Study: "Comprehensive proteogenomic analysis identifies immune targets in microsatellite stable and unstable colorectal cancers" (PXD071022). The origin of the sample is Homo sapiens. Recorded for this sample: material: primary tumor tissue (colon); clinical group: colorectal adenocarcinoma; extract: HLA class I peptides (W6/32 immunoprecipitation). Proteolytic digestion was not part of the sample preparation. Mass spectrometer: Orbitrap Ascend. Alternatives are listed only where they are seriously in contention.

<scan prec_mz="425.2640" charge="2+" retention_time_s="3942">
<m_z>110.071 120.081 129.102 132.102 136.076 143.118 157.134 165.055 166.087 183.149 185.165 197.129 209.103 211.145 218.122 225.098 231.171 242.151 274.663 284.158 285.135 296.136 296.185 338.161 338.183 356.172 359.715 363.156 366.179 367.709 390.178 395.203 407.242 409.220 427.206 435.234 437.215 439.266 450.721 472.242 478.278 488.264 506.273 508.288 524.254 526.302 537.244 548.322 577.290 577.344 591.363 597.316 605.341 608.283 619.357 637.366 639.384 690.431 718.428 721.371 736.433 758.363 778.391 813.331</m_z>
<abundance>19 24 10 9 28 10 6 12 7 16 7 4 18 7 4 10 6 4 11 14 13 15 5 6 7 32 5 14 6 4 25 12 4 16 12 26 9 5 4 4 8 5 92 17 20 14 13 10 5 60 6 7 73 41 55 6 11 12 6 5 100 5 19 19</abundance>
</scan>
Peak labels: immonium H (110.071), y1 (132.102), a2 (183.149), b2 (211.145), y2 (231.171), b5(2+) (274.663), internal-SHA (296.136), internal-ISH (338.183), b7(2+) (359.715), internal-SHAV (395.203), internal-ISHA (409.220), internal-PISH (435.234), y4 (439.266), internal-PISHA (506.273), y5-18 (508.288), y5 (526.302), b5 (548.322), a6 (591.363), internal-PISHAV (605.341), b6 (619.357), y6 (639.384), a7 (690.431), b7 (718.428), y7 (736.433)
Ranking: {"LPISHAVL": "75%", "LPLSHAVI": "20%"}
Mass alone cannot separate the I and L versions.
Precursor neutral mass: 848.513 Da